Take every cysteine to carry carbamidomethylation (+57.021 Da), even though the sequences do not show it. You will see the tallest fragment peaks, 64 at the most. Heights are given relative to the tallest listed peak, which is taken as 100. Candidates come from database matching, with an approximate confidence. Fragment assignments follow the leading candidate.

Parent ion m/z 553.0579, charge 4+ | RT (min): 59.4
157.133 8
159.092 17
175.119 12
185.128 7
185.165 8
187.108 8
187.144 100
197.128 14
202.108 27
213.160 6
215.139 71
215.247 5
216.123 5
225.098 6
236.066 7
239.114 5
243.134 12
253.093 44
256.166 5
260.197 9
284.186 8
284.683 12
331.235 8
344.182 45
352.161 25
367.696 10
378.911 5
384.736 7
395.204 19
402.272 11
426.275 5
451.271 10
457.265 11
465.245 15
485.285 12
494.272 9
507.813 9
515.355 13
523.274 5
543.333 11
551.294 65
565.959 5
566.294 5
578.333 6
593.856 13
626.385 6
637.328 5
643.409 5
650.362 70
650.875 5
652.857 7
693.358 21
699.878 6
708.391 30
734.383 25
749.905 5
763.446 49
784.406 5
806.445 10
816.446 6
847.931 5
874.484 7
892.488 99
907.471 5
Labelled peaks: y2 at 260.197, y3 at 331.235, y4 at 402.272, y5 at 515.355, y6 at 643.409, y12 2+ at 652.857, y15 2+ at 816.446, b2 at 253.093, b3 at 352.161, b4 at 465.245, b5 at 578.333, b6 at 693.358, b7 at 806.445, b15 2+ at 847.931, y6-NH3 at 626.385, a2 at 225.098
Call: DHVLIDLVHTHTNAQLAAIK, 0.99
Modifications: none | Chemical formula: C98H161N29O29 | Calculated monoisotopic mass: 2208.2015 Da | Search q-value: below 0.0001 | Protein: Annexin (Esi_0133_0048, D7FJE4) | Location: 125-144 | Organism: Ectocarpus siliculosus | Stretches of unproven order: D1-H2, H9-A14, I19-K20
Looks chimeric with: TLEIVGVGYR (2+, m/z 553.81): y1 at 175.119, b2 at 215.139, b3 at 344.182, y3 at 395.204, b4 at 457.265, y4 at 494.272, y5 at 551.294, y6 at 650.362, y7 at 763.446, y8 at 892.488

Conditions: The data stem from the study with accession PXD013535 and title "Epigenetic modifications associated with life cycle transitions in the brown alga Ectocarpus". The sample was taken from Ectocarpus siliculosus. Enzyme used for proteolysis: trypsin. The spectra come from Q Exactive HF-X, and fragmentation was by HCD.